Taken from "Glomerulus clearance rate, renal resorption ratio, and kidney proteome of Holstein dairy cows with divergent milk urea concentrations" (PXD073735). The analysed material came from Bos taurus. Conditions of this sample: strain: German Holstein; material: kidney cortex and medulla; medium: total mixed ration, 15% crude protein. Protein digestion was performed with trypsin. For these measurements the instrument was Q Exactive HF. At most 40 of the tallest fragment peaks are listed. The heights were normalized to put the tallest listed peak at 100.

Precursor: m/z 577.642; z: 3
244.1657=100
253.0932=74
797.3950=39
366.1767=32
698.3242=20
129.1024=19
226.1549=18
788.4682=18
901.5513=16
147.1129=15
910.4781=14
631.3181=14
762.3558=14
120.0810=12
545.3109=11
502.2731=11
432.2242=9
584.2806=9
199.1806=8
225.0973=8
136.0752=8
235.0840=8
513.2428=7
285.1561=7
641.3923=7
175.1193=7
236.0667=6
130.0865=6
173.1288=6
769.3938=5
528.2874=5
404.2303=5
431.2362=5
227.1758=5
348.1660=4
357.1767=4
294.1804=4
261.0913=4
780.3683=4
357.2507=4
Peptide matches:
  LIINELSSVMEANAAR [fairly high]
Calculated mass: 1729.9033 Da
Backbone bonds with an ion: 6 of 15
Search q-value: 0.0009
Source protein: Importin 9 (IPO9, G5E567)
Location: 919-934
Order taken from the database: I3-V9, N13-A15
Labelled peaks:
175.1193: y1
431.2362: y4
502.2731: y5
631.3181: y6
762.3558: y7
227.1758: b2
199.1806: a2